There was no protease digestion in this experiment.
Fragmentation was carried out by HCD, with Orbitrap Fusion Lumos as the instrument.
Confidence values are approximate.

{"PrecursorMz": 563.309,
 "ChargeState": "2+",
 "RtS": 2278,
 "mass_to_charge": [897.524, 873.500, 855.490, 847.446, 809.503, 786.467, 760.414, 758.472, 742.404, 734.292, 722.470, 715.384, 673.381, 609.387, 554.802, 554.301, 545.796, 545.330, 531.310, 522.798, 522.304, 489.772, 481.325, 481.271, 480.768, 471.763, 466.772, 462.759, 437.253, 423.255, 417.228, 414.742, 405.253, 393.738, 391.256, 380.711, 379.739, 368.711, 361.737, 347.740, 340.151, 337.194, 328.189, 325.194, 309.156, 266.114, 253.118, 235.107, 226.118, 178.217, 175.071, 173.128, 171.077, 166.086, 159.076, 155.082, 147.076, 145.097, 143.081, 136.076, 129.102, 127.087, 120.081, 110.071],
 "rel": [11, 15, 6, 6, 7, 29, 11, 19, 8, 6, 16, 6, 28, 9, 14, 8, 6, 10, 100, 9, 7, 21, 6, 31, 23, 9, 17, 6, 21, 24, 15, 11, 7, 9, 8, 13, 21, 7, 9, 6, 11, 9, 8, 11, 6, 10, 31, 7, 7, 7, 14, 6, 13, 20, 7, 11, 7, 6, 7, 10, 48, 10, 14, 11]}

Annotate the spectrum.
531.310	prec-CH4SO^2
253.118	y2
786.467	b6
673.381	b5
480.768	b8^2
437.253	b7^2
166.086	y1
758.472	a6
722.470	b6-CH4SO
873.500	b7
417.228	b3
120.081	immonium F
340.151	y3
471.763	b8-H2O^2
393.738	b6^2
609.387	b5-CH4SO
337.194	b5^2
328.189	b5-H2O^2
554.301	prec-H2O^2
809.503	b7-CH4SO
235.107	y2-H2O
855.490	b7-H2O
481.325	b4-CH4SO

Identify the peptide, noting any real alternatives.
RLM[+15.9949]KQISSF [very strong]

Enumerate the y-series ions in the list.
y1, y2 and y3.

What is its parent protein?
Coatomer subunit gamma-2 (COPG2, Q9UBF2), residues 359 to 367 (other genes whose proteins hold it: 1).